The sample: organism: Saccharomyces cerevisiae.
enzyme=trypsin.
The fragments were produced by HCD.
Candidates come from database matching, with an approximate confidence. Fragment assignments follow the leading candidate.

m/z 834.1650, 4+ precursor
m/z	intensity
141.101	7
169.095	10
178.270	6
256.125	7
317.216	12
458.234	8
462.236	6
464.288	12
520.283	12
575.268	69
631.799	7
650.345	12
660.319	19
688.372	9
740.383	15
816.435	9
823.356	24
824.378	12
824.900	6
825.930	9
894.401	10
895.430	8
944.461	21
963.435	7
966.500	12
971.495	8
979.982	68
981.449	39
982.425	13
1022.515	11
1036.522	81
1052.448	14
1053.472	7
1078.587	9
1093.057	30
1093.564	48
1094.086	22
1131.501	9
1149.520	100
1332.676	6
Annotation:
m/z 458.234: y4
m/z 575.268: y11(2+)
m/z 631.799: y12(2+)
m/z 740.383: b8
m/z 823.356: y7
m/z 894.401: y8
m/z 944.461: b19(2+)
m/z 963.435: y9-H2O
m/z 979.982: b20(2+)
m/z 1036.522: b21(2+)
m/z 1052.448: y10
m/z 1078.587: b11
m/z 1093.057: b22(2+)
m/z 1093.564: b22(2+) iso1
m/z 1131.501: y11-H2O
m/z 1149.520: y11
Proposed sequence: KASAPGEVPQIAVSNHGDEAIIPASAYSDSSHK
Est. probability: 0.90
Competing matches: none close
Molecular formula: C143H225N41O51 | Monoisotopic mass: 3332.6273 Da | Error: +1.1 ppm | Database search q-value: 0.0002 | Stretches of unproven order: K1-V8, P9-I11, A12-E19, A24-S25, Y27-D29, S30-K33